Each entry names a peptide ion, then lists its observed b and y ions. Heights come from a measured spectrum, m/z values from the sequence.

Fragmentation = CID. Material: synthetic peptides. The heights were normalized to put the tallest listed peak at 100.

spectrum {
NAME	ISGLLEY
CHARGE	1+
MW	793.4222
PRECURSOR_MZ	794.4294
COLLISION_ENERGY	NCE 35
mz         norm. int. Ion
--------------------------------
613.356    100.0      b_6
484.313    45.0       b_5
371.229    39.0       b_4
424.208    13.0       y_3
258.145    12.0       b_3
594.313    6.0        y_5
311.124    3.0        y_2
681.345    3.0        y_6
537.292    2.0        y_4
}

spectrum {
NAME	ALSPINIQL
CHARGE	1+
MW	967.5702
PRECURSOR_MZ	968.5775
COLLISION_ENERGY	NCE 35
mz         norm. int. Ion
--------------------------------
709.424    100.0      b_7
697.424    92.0       y_6
837.483    48.0       b_8
784.456    43.0       y_7
596.340    17.0       b_6
482.297    8.0        b_5
487.287    7.0        y_4
369.213    2.0        b_4
}

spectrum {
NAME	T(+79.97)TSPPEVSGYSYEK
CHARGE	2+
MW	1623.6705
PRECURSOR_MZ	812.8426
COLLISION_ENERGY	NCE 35
mz         norm. int. Ion
--------------------------------
628.296    100.0      y_11 2+
1255.584   13.0       y_11
671.812    11.0       y_12 2+
833.368    7.0        y_7
746.336    6.0        y_6
526.251    3.0        y_4
932.436    3.0        y_8
283.069    2.0        b_2
370.101    2.0        b_3
693.249    2.0        b_6
1158.531   2.0        y_10
579.769    1.0        y_10 2+
689.314    1.0        y_5
792.318    1.0        b_7
}